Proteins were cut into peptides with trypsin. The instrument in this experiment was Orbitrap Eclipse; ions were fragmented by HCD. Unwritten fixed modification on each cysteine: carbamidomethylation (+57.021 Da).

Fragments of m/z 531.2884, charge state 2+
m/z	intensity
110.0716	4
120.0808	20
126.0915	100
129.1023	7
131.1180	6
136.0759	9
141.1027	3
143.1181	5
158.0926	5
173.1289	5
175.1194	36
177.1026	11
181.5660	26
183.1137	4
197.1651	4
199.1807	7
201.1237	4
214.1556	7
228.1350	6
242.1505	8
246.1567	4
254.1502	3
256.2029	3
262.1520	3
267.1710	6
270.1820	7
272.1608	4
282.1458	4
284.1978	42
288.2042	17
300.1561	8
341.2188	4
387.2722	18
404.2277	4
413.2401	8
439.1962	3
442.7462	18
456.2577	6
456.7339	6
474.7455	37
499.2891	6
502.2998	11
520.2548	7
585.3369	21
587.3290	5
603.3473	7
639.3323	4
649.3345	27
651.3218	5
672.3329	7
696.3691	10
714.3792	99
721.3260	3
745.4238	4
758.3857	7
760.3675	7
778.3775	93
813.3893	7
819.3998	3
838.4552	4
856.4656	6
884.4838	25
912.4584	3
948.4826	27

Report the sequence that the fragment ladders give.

The precursor ion at m/z 531.2884 carries charge 2+, so its neutral mass is 1060.562 Da.

The y-ion series, read from the C-terminus, with a start of 19.018 (water plus a proton):
y1 175.1194: +156.1016 = R
y2 288.2042: +113.0848 = L/I
y3 387.2722: +99.0680 = V
y4 502.2998: +115.0276 = D
y5 649.3345: +147.0347 = M(+15.99)
y6 778.3775: +129.0430 = E
y 948.4826: +170.1051 = a gap (could be A + V, or G + L/I, in either order)
From the last y ion up to MH+: 113.09 = L/I

For the b series, read from the N-terminus and start from a proton (1.007):
b 284.1978: +283.1905 = an open gap
b 413.2401: +129.0423 = E

Result: L<gap 170.1051>EM(+15.99)DVLR, incomplete where a mass is shown. Each L may be isoleucine.

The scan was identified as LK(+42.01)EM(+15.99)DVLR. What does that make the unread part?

170.1051 Da is K(+42.01), whose residues add up to 170.106.
The peptide's calculated mass is 1060.559 Da.

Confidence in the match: 99%
Labelled peaks:
mz,ion
175.1194,y1
288.2042,y2
387.2722,y3
502.2998,y4
649.3345,y5
778.3775,y6
948.4826,y7
474.7455,y7++
284.1978,b2
413.2401,b3
158.0926,y1-NH3
585.3369,y5-CH4SO
714.3792,y6-CH4SO
760.3675,y6-H2O
884.4838,y7-CH4SO
442.7462,y7-CH4SO++
267.1710,b2-NH3
256.2029,a2
499.2891,parent-CH4SO++
126.0915,Imm-K(ac)-NH3
143.1181,Imm-K(ac)